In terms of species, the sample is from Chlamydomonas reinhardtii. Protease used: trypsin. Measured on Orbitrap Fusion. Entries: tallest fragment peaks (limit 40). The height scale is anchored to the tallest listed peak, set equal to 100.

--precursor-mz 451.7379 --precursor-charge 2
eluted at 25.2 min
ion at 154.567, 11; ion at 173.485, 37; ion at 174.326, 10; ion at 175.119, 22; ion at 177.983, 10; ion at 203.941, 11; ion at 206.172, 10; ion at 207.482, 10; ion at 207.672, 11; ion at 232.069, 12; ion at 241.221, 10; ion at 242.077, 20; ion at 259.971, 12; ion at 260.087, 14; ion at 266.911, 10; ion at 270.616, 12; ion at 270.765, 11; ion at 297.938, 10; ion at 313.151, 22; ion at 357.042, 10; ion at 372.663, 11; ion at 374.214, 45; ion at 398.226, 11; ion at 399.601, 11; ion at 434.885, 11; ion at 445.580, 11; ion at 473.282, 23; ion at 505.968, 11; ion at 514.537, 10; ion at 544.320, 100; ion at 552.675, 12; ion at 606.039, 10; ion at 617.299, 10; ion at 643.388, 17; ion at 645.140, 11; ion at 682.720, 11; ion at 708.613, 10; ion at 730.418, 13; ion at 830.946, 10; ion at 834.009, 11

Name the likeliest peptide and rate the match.
  GDSVAVAGAR - confident

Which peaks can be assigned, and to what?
[(175.119, "y1"), (242.077, "b3-H2O"), (260.087, "b3"), (374.214, "y4"), (473.282, "y5"), (544.320, "y6"), (643.388, "y7"), (730.418, "y8")]

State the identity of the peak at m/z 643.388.
m/z: 643.388 | Ion: y7 | Description: the last 7 residues (VAVAGAR), charge 1+